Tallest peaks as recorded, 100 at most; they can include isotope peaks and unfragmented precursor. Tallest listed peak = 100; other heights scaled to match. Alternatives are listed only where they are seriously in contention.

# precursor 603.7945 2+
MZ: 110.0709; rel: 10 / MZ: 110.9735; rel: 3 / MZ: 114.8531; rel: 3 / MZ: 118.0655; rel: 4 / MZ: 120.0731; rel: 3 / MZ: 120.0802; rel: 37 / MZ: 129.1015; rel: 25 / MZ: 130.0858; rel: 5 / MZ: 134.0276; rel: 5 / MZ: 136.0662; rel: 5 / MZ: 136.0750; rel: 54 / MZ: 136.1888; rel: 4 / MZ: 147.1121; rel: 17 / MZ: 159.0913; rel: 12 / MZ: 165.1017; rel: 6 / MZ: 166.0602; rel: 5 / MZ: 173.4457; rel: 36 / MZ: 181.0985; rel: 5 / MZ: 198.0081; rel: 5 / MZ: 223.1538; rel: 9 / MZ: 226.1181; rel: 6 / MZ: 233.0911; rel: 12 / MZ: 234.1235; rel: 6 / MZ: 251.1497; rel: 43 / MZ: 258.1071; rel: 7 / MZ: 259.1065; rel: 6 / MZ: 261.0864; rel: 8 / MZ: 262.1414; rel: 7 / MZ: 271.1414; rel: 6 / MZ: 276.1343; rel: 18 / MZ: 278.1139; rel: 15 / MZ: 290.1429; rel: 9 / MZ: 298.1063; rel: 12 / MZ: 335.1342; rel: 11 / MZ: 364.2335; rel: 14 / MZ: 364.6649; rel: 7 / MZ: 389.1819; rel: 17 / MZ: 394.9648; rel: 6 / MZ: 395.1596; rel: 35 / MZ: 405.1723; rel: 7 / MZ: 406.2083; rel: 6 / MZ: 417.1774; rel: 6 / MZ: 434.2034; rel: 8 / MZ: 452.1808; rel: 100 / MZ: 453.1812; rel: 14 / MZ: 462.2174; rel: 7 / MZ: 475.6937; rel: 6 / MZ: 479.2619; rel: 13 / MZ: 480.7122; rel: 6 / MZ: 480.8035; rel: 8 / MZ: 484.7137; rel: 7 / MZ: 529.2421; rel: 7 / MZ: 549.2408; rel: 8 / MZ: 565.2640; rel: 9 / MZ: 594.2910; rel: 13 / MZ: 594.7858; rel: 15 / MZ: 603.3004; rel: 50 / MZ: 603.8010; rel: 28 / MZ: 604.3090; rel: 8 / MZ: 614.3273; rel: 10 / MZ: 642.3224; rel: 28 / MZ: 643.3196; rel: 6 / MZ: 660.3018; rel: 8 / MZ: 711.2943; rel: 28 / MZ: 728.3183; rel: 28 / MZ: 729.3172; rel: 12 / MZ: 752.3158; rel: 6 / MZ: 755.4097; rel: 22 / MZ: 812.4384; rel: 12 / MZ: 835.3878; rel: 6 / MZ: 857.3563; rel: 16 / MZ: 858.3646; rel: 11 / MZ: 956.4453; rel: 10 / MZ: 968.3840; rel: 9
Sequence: LHLDYIGPC(triox)K, probability 0.90
Modified residues: trioxidation on C9
Monoisotopic mass: 1205.5751 Da
Precursor mass error: -0.5 ppm
Intensity explained: 52%
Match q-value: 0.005
From protein: SPARC (SPARC, P09486)
Residues: 141-150
Species: Homo sapiens
Observed mass: 1205.574 Da
Stretches of unproven order: L1-H2
Annotated peaks: 147.1121 [y1+] | 298.1063 [y2+] | 395.1596 [y3+] | 452.1808 [y4+] | 565.2640 [y5+] | 728.3183 [y6+] | 364.6649 [y6++] | 956.4453 [y8+] | 251.1497 [b2+] | 364.2335 [b3+] | 479.2619 [b4+] | 642.3224 [b5+] | 755.4097 [b6+] | 812.4384 [b7+] | 129.1015 [y1-H2O+] | 130.0858 [y1-NH3+] | 711.2943 [y6-NH3+] | 223.1538 [a2+] | 614.3273 [a5+] | 594.7858 [precursor-H2O++] | 529.2421 [HLDY internal] | 110.0709 [immonium H] | 136.0750 [immonium Y] | 453.1812 [y4+ M+1] | 729.3172 [y6+ M+1]

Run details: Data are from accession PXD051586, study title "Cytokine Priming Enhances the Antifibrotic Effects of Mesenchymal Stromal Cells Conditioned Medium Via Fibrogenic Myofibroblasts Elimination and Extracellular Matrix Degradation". Origin (species): Homo sapiens. Protein digestion was performed with trypsin. Spectra were acquired on Orbitrap Fusion.